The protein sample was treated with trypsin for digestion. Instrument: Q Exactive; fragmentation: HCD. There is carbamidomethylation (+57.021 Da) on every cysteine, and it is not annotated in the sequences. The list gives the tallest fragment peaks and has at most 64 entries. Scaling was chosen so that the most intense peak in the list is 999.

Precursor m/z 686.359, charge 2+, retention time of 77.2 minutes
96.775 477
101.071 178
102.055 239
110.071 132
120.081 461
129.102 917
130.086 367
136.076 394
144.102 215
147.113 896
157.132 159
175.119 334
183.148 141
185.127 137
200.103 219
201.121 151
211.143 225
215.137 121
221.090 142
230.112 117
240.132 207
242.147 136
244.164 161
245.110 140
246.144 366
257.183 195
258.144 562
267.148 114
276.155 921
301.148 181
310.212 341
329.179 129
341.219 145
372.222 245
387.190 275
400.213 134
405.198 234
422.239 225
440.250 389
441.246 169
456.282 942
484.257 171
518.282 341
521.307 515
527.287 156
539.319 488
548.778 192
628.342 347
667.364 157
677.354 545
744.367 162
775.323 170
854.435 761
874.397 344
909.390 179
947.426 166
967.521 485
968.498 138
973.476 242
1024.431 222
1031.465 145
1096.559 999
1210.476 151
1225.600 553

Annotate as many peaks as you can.
b10 at 1096.56, y2 at 276.16, y1-18 at 129.10, y1 at 147.11, b8 at 854.44, y2-18 at 258.14, b11 at 1225.60, parent-18(2+) at 677.35, b9 at 967.52, y1-17 at 130.09, b6 at 628.34, y4 at 518.28, y3-18 at 387.19, E immonium at 102.06, y3 at 405.20, b10(2+) at 548.78, b9(2+) at 484.26, y6 at 744.37, a2 at 157.13, b5 at 527.29, b2 at 185.13

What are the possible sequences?
ALRGETPELEEK, probability 0.99

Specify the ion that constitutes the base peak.
m/z 1096.559 is due to b10, that is, the first 10 residues (ALRGETPELE), charge 1+.

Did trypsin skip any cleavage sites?
Missed sites: 1, after R3.